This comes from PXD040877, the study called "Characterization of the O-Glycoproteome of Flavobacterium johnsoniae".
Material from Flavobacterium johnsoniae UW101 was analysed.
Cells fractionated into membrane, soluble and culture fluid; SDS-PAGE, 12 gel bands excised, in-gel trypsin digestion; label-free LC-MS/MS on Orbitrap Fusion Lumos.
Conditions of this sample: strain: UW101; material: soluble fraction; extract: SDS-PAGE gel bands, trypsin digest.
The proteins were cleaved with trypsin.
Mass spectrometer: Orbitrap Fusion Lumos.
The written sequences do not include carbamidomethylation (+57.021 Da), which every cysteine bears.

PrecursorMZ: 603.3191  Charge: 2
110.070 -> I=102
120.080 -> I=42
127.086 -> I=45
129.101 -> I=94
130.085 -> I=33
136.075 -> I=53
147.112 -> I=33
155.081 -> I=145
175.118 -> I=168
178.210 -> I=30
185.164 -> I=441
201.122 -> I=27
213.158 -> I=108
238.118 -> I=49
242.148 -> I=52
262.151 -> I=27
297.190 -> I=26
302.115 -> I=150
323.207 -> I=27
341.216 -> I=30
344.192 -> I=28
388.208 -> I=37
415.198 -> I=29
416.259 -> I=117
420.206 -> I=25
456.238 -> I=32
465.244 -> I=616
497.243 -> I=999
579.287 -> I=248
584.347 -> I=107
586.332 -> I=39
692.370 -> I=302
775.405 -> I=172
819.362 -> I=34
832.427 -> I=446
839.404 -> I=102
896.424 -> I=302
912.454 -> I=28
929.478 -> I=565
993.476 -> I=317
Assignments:
mz,ion
175.118,y1+ +R
416.259,y4+ +GAL
579.287,y5+ +M[+31.9898]
692.370,y6+ +I
839.404,y7+ +M[+15.9949]
420.206,y7++
896.424,y8+ +G
993.476,y9+ +P
497.243,y9++
213.158,b2+ +IV
775.405,y7-CH4SO+
388.208,y7-CH4SO++
832.427,y8-CH4SO+
929.478,y9-CH4SO+
465.244,y9-CH4SO++
185.164,a2+
127.086,int(PG-CO)
155.081,int(PG)
242.148,int(GAL)
302.115,int(PGM[+15.9949])
415.198,int(PGM[+15.9949]I)
Match: IVPGM[+15.9949]IM[+31.9898]GALR
Match confidence: 0.90
Other contenders: none
Mods: oxidation on M5 and dioxidation on M7
Chemical formula: C51H92N14O15S2
Calculated mass: 1204.6308 Da
Error: -5.9 ppm
Taxon: Flavobacterium johnsoniae
Precursor neutral mass: 1204.624 Da